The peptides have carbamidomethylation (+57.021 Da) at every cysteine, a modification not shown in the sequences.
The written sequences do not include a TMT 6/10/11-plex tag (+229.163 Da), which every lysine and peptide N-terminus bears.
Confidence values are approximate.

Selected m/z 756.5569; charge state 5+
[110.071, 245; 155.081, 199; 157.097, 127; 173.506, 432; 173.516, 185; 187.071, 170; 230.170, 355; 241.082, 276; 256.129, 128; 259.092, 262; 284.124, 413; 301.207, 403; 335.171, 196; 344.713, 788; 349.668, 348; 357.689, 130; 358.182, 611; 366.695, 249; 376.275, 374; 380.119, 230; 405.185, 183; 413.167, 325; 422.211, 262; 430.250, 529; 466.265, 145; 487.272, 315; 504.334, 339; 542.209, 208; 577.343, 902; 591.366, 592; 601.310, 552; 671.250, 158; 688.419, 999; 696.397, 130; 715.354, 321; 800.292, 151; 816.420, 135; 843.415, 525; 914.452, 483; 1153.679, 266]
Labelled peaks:
* 376.275 = y1
* 504.334 = y2
* 591.366 = y3
* 688.419 = y4
* 344.713 = y4(2+)
* 1153.679 = y9
* 577.343 = y9(2+)
* 696.397 = y11(2+)
* 301.207 = b1
* 430.250 = b2
* 487.272 = b3
* 601.310 = b4
* 715.354 = b5
* 843.415 = b6
* 914.452 = b7
* 155.081 = int PG
* 187.071 = int EG
* 241.082 = int EE-18
* 256.129 = int PAS
* 259.092 = int EE
* 284.124 = int PGE
* 413.167 = int PGEE
* 466.265 = int PPASL
* 542.209 = int PGEEE
* 671.250 = int PGEEEE
* 110.071 = Imm-H
* 230.170 = whole tag
Possible peptides: {"AEGNNQAPGEEEEEEEEATN[Deamidated]THPPASLPSQK": "likely"}

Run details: The sample was prepared from Homo sapiens. Sample details: material: pituitary tumour tissue; clinical group: non-functioning pituitary tumour; extract: TiO2 phosphopeptide enrichment; tmt channels: non-invasive/non-recurrent (126), invasive (127, 129), recurrent (130); fraction: bRPLC fraction 4. enzyme=trypsin. The instrument was LTQ Orbitrap, and the fragmentation method was HCD.